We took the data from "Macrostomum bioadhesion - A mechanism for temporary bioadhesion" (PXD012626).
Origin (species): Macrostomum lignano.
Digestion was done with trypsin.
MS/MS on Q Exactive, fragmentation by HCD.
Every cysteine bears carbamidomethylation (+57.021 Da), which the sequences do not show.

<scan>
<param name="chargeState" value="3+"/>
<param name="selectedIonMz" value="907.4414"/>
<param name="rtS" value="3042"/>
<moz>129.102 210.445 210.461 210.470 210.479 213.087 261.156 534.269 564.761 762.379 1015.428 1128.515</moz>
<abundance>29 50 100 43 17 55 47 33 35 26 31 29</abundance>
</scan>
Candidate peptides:
1. DSTDRDLPDLVETGLMTVDLCINK (60%)
Peak labels: 261.156: y2, 534.269: y4, 762.379: y6, 1015.428: b9, 1128.515: b10, 564.761: b10++, 129.102: y1-H2O, 213.087: int. PD